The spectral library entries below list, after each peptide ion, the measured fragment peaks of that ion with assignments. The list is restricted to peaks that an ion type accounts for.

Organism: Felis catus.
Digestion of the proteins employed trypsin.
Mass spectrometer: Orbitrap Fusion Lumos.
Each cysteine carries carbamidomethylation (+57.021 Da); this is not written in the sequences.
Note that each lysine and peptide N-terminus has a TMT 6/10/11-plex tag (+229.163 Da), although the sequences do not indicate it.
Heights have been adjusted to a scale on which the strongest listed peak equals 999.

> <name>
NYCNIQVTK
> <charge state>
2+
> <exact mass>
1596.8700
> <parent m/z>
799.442
m/z	intensity	Ion
230.170	999	whole tag
344.214	107	b1
376.275	185	y1
477.321	239	y2
507.273	95	b2
576.391	123	y3
781.345	181	b4
1022.491	95	b6
Posterior probability: 0.99

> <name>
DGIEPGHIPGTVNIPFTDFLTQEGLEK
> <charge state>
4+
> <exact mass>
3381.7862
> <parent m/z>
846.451
m/z	intensity	Ion
110.071	260	immonium H
120.080	493	immonium F
155.081	92	int PG
217.133	104	int PF-CO
230.112	106	int TQ
230.169	290	whole tag
245.127	79	int PF
355.197	82	int PGTV
376.275	541	y1
461.202	406	int PFTD
468.242	557	b7++
487.306	104	a3
505.318	588	y2
515.302	90	b3
524.783	152	b8++
582.323	250	int PGTVNI
608.272	88	int PFTDF
618.403	224	y3
644.344	436	b4
652.341	107	b11++
675.423	935	y4
758.900	999	b13++
786.455	82	y5-H2O
798.417	309	b6
804.464	496	y5
815.442	794	b14++
907.479	155	a7
915.491	110	y6-NH3
932.520	158	y6
935.475	632	b7
1020.566	93	a8
1033.568	289	y7
1045.538	238	b18++
1048.558	885	b8
Posterior probability: 0.99